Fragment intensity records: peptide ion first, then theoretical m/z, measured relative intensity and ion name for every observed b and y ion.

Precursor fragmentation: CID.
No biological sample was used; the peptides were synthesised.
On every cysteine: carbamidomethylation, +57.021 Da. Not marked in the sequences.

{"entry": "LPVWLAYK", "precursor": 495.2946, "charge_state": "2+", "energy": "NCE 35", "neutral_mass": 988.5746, "ions": [[211.144,50,"b2+"],[310.213,80,"b3+"],[381.213,20,"y3+"],[390.226,40,"y6++"],[438.753,999,"y7++"],[609.376,30,"b5+"],[680.413,180,"b6+"],[779.445,230,"y6+"],[843.476,40,"b7+"],[876.498,120,"y7+"]]}

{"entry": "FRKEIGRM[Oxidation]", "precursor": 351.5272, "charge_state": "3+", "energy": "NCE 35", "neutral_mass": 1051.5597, "ions": [[216.640,118,"b3++"],[246.634,176,"y4++"],[281.161,705,"b4++"],[304.177,118,"b2+"],[337.703,529,"b5++"],[379.176,999,"y3+"],[432.272,353,"b3+"],[444.264,235,"b7++"],[453.253,764,"y7++"],[492.260,411,"y4+"],[561.314,118,"b4+"]]}

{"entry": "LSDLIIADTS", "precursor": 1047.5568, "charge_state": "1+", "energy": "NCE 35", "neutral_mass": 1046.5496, "ions": [[316.150,10,"b3+"],[393.162,10,"y4+"],[429.234,80,"b4+"],[506.246,60,"y5+"],[542.318,220,"b5+"],[619.330,50,"y6+"],[655.403,330,"b6+"],[726.440,280,"b7+"],[732.414,20,"y7+"],[841.467,430,"b8+"],[847.441,20,"y8+"],[934.473,20,"y9+"],[942.514,999,"b9+"]]}

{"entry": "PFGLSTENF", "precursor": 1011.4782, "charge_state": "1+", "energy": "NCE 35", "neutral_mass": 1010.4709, "ions": [[302.150,140,"b3+"],[409.172,30,"y3+"],[415.234,390,"b4+"],[502.266,330,"b5+"],[510.219,70,"y4+"],[597.251,170,"y5+"],[603.314,80,"b6+"],[710.336,100,"y6+"],[732.356,849,"b7+"],[767.357,250,"y7+"],[846.399,999,"b8+"],[914.425,140,"y8+"]]}

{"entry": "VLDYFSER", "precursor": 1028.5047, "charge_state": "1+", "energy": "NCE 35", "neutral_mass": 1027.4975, "ions": [[328.187,10,"b3+"],[538.262,20,"y4+"],[701.325,999,"y5+"],[816.352,40,"y6+"]]}

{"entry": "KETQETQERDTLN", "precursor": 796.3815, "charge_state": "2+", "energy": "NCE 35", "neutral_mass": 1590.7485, "ions": [[258.145,57,"b2+"],[359.193,57,"b3+"],[565.775,57,"b9++"],[616.294,114,"b5+"],[618.321,171,"y5+"],[623.289,400,"b10++"],[673.813,228,"b11++"],[717.341,57,"b6+"],[730.355,999,"b12++"],[732.334,57,"y12++"],[747.363,114,"y6+"],[845.400,57,"b7+"],[875.422,86,"y7+"],[974.443,143,"b8+"],[976.469,314,"y8+"],[1105.512,171,"y9+"],[1130.544,57,"b9+"],[1233.571,57,"y10+"],[1245.571,143,"b10+"],[1334.618,257,"y11+"],[1463.661,114,"y12+"]]}

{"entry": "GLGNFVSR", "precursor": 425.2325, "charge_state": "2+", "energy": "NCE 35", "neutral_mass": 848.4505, "ions": [[171.113,240,"b2+"],[175.119,20,"y1+"],[228.134,50,"b3+"],[262.151,340,"y2+"],[311.669,20,"y5++"],[340.180,60,"y6++"],[342.177,110,"b4+"],[361.219,410,"y3+"],[396.722,70,"y7++"],[489.246,120,"b5+"],[508.288,250,"y4+"],[588.314,70,"b6+"],[622.331,140,"y5+"],[679.352,999,"y6+"]]}

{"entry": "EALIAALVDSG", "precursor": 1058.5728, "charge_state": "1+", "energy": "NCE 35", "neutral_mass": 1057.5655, "ions": [[498.292,40,"b5+"],[561.288,20,"y6+"],[569.329,220,"b6+"],[632.325,60,"y7+"],[682.413,460,"b7+"],[745.409,30,"y8+"],[781.482,949,"b8+"],[858.493,30,"y9+"],[896.509,320,"b9+"],[983.541,999,"b10+"]]}

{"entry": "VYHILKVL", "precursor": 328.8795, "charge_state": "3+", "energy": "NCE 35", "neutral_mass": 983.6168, "ions": [[132.102,20,"y1+"],[231.170,10,"y2+"],[236.678,10,"y4++"],[293.220,60,"y5++"],[313.687,100,"b5++"],[359.265,30,"y3+"],[361.750,70,"y6++"],[377.734,30,"b6++"],[400.198,60,"b3+"],[427.268,40,"b7++"],[443.281,999,"y7++"],[472.349,40,"y4+"],[585.433,30,"y5+"]]}

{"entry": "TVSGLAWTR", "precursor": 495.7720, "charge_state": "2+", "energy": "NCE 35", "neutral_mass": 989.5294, "ions": [[175.119,10,"y1+"],[201.123,250,"b2+"],[276.167,60,"y2+"],[288.155,30,"b3+"],[345.177,10,"b4+"],[395.714,60,"y7++"],[445.248,10,"y8++"],[458.261,70,"b5+"],[462.246,150,"y3+"],[529.298,50,"b6+"],[533.283,190,"y4+"],[646.367,30,"y5+"],[703.389,70,"y6+"],[715.377,30,"b7+"],[790.421,999,"y7+"]]}

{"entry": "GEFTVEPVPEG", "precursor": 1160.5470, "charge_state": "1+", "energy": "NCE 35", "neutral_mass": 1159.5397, "ions": [[498.256,230,"y5+"],[534.256,30,"b5+"],[627.298,130,"y6+"],[663.298,70,"b6+"],[726.367,20,"y7+"],[760.351,30,"b7+"],[827.415,10,"y8+"],[859.420,999,"b8+"],[956.472,10,"b9+"],[974.483,30,"y9+"],[1085.515,210,"b10+"]]}